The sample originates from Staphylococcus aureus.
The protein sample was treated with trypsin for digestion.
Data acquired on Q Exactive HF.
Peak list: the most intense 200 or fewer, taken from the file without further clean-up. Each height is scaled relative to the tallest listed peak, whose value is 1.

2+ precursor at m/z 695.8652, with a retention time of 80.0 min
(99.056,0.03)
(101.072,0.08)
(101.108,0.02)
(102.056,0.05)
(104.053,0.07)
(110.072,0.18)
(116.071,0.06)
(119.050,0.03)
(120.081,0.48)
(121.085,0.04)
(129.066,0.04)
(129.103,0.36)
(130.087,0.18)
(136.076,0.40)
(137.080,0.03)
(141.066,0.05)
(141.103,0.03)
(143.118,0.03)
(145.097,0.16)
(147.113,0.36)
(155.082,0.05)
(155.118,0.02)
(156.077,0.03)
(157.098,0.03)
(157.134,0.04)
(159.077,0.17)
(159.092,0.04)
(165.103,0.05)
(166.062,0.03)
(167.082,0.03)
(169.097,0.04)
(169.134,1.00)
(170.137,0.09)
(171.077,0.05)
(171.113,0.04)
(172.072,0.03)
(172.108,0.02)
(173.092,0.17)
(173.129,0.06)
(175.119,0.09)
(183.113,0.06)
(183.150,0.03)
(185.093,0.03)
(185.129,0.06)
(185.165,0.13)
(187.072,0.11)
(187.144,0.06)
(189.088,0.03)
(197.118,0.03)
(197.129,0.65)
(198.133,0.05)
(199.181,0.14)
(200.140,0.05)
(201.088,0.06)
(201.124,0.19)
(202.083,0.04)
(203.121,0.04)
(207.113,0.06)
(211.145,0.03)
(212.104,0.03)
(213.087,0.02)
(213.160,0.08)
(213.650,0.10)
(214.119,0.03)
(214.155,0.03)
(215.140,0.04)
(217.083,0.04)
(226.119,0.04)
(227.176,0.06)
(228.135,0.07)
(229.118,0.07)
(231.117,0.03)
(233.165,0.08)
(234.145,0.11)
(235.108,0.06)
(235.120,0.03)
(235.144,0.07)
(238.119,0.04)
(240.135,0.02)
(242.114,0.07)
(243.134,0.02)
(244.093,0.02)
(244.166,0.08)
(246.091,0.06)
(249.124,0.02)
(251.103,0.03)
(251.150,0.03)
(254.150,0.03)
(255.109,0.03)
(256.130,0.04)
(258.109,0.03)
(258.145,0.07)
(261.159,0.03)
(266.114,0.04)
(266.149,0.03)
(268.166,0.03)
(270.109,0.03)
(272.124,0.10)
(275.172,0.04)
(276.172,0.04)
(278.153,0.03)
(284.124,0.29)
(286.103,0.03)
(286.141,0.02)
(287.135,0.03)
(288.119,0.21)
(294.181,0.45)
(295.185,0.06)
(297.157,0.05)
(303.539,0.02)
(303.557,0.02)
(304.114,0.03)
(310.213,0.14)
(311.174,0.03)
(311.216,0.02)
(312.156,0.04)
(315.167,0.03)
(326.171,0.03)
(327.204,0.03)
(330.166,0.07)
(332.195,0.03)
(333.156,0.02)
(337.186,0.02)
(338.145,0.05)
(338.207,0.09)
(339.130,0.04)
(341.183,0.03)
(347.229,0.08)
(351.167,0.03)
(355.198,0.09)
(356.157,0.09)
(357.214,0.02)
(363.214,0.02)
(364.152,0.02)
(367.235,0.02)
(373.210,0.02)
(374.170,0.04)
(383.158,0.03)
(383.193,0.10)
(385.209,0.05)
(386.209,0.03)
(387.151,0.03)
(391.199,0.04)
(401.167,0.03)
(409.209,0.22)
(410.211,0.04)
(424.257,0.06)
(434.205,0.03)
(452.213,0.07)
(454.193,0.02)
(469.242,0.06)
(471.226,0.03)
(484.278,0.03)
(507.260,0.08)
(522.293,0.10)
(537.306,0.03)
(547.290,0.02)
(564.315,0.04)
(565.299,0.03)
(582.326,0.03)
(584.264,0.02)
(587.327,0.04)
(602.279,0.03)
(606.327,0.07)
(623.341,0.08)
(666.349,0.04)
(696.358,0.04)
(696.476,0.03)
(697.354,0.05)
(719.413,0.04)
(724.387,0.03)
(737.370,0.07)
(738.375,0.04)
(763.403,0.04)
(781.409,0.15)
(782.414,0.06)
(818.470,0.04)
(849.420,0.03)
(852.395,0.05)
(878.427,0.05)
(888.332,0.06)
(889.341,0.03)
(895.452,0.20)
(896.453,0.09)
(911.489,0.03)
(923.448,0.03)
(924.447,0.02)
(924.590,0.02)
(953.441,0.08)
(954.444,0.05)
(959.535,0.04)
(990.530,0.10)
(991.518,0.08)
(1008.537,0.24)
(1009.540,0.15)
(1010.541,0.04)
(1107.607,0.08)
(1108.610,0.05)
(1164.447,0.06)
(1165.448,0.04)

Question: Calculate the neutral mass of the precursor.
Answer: A neutral mass of 1389.716 Da follows from (m/z − 1.00728) × 2.

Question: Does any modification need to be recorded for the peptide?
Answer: No reportable modification.

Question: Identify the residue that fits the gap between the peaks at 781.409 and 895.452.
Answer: Taking the difference yields 114.043, in agreement with asparagine (N), residue mass 114.043.

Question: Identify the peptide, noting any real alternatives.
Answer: DAPVLNGTTIDFK
Estimated confidence: secure, 99%

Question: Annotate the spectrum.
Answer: 147.113 (y1), 294.181 (y2), 409.209 (y3), 522.293 (y4), 623.341 (y5), 724.387 (y6), 781.409 (y7), 895.452 (y8), 1008.537 (y9), 1107.607 (y10), 187.072 (b2), 284.124 (b3), 383.193 (b4), 129.103 (y1-H2O), 130.087 (y1-NH3), 276.172 (y2-H2O), 391.199 (y3-H2O), 763.403 (y7-H2O), 878.427 (y8-NH3), 990.530 (y9-H2O), 991.518 (y9-NH3), 266.114 (b3-H2O), 159.077 (a2), 256.130 (a3), 355.198 (a4), 268.166 (internal APV), 310.213 (internal PVL), 312.156 (internal TID-H2O), 327.204 (internal VLN), 330.166 (internal TID), 373.210 (internal GTTI), 374.170 (internal NGTT), 424.257 (internal PVLN), 582.326 (internal PVLNGT), 101.108 (Imm-K), 120.081 (Imm-F), 121.085 (Imm-F 13C), 295.185 (y2 13C), 311.216 (internal PVL 13C), 410.211 (y3 13C), 782.414 (y7 13C), 896.453 (y8 13C), 1009.540 (y9 13C), 1010.541 (y9 13C2), 1108.610 (y10 13C)
Probably co-isolated: TANIGDVIVC[+57.0215]TVK, 2+, precursor 695.38. Ions: 173.092 (b2), 287.135 (b3), 347.229 (y3), 507.260 (y4), 606.327 (y5), 719.413 (y6)